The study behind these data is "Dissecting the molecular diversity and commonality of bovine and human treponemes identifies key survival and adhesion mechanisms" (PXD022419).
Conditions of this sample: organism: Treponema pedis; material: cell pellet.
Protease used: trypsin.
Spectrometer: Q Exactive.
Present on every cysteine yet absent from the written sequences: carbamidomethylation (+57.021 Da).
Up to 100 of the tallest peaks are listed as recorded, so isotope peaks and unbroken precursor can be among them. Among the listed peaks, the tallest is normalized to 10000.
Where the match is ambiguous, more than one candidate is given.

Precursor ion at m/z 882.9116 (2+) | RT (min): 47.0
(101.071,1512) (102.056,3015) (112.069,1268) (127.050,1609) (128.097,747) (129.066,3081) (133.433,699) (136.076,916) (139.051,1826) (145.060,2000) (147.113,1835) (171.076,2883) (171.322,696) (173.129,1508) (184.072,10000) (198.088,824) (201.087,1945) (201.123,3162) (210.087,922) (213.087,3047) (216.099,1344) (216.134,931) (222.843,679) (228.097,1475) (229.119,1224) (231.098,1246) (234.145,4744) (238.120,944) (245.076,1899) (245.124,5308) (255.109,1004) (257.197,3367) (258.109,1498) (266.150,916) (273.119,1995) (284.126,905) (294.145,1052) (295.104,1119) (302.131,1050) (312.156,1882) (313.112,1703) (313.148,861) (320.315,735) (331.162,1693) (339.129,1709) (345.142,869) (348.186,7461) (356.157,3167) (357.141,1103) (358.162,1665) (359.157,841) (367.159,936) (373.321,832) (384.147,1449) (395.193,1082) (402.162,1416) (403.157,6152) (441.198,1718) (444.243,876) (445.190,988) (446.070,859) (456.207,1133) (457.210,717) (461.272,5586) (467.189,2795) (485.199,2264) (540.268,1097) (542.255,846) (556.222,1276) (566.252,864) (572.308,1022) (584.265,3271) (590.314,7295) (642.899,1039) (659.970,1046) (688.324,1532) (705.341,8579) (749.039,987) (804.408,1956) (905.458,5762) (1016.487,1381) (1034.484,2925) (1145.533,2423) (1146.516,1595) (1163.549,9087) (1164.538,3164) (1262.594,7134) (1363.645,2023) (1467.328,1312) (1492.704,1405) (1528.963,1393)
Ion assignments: [(147.113, "y1 +K"), (234.145, "y2 +S"), (348.186, "y3 +N"), (461.272, "y4 +L"), (590.314, "y5 +E"), (705.341, "y6 +D"), (804.408, "y7 +V"), (905.458, "y8 +T"), (1163.549, "y10 +EE"), (1262.594, "y11 +V"), (1363.645, "y12 +T"), (1492.704, "y13 +E"), (145.060, "b2 +GS"), (273.119, "b4 +GA"), (402.162, "b5 +E"), (216.134, "y2-H2O"), (331.162, "y3-NH3"), (444.243, "y4-NH3"), (572.308, "y5-H2O"), (688.324, "y6-NH3"), (1016.487, "y9-H2O"), (1145.533, "y10-H2O"), (1146.516, "y10-NH3"), (127.050, "b2-H2O"), (184.072, "b3-H2O"), (255.109, "b4-H2O"), (384.147, "b5-H2O"), (485.199, "b6-H2O"), (584.265, "b7-H2O"), (245.124, "a4"), (101.071, "int(GA-CO)"), (129.066, "int(GA)"), (173.129, "int(TV-CO)"), (198.088, "int(SGA-H2O)"), (201.087, "int(AE)"), (201.123, "int(TV)"), (213.087, "int(ET-H2O)"), (216.099, "int(SGA)"), (229.119, "int(VE)"), (231.098, "int(ET)"), (245.076, "int(DE)"), (258.109, "int(GAE)"), (345.142, "int(SGAE)"), (358.162, "int(VEE)"), (359.157, "int(GAET)"), (445.190, "int(ETVD)"), (102.056, "E immonium")]
Suggested sequence: GSGAETVEETVDELNSK (almost certain, 99%)
Modifications: none; Theoretical neutral mass: 1763.8061 Da; Precursor error: +1.4 ppm; Explained intensity: 67%; Bonds covered: 13 of 16; Source protein: Pyruvate ferredoxin/flavodoxin oxidoreductase (TPE_0803, S6A867); Neutral mass: 1763.809 Da; Peptide ends: one end was not made by the enzyme; Residues whose order the peaks leave open: G1-S2, G3-A4